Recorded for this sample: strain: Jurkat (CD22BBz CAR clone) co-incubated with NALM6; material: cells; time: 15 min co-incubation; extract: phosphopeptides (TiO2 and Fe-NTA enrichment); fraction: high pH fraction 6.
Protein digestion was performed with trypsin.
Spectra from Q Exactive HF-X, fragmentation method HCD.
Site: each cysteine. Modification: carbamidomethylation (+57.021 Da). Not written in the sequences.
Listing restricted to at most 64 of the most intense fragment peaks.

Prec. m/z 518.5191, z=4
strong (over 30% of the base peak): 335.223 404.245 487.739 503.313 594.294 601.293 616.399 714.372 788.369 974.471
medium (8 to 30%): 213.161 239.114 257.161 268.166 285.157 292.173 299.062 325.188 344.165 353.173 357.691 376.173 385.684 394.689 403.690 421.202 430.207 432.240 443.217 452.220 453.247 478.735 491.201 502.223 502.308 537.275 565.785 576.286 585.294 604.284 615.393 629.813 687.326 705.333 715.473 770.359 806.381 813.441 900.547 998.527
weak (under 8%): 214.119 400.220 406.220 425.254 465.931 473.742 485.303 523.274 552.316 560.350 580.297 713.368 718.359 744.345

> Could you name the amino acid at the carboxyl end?
Lysine (K).

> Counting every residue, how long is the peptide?
20 amino acid residues.

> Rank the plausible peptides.
THHDLTTPAVGGAVLVS[+79.9663]PSK[+4.0251] (0.98)

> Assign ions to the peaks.
213.161: internal-VL; 214.119: internal-VGG; 239.114: b2; 268.166: internal-PAV; 285.157: internal-AVGG; 325.188: internal-PAVG; 335.223: y3; 344.165: b6-H2O(2+); 353.173: b6(2+); 357.691: y6(2+); 376.173: b3; 394.689: b7-H2O(2+); 403.690: b7(2+); 404.245: y4-H3PO4; 443.217: b8-H2O(2+); 452.220: b8(2+); 453.247: internal-PAVGGA; 478.735: b9-H2O(2+); 487.739: b9(2+); 491.201: b4; 502.223: y4; 503.313: y5-H3PO4; 537.275: b10(2+); 565.785: b11(2+); 576.286: a5; 585.294: b12-H2O(2+); 594.294: b12(2+); 601.293: y5; 604.284: b5; 616.399: y6-H3PO4; 629.813: b13(2+); 687.326: b6-H2O; 705.333: b6; 714.372: y6; 715.473: y7-H3PO4; 788.369: b7-H2O; 806.381: b7; 813.441: y7; 900.547: y10-H3PO4; 974.471: b9; 998.527: y10